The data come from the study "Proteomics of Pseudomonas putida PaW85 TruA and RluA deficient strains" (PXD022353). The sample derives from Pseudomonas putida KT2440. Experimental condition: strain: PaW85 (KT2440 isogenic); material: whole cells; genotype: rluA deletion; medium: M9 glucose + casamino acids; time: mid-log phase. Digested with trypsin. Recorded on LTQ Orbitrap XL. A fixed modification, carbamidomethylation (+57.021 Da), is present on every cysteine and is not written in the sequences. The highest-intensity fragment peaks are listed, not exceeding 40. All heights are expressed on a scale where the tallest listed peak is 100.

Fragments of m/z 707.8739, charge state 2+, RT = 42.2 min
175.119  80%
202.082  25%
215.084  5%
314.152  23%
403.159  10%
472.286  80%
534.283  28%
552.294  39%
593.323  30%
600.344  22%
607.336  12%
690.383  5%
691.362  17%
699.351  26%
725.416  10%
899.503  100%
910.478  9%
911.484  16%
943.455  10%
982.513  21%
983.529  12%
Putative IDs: {"SNSNIGNKQPSLR": 0.99}
Molecular formula: C57H99N21O21
Calculated monoisotopic mass: 1413.7324 Da
Matched intensity: 63%
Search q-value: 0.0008
From protein: gamma-glutamyl-gamma-aminobutyrate hydrolase (PP_3598, Q88GW9)
Location: 2-14
Stretches of unproven order: S1-N2, S3-N4, G6-K8, P10-L12
Peaks accounted for: y1 (175.119), y4 (472.286), y5 (600.344), y8 (899.503), y11++ (607.336), b2 (202.082), b4 (403.159), b9 (943.455), p-NH3++ (699.351)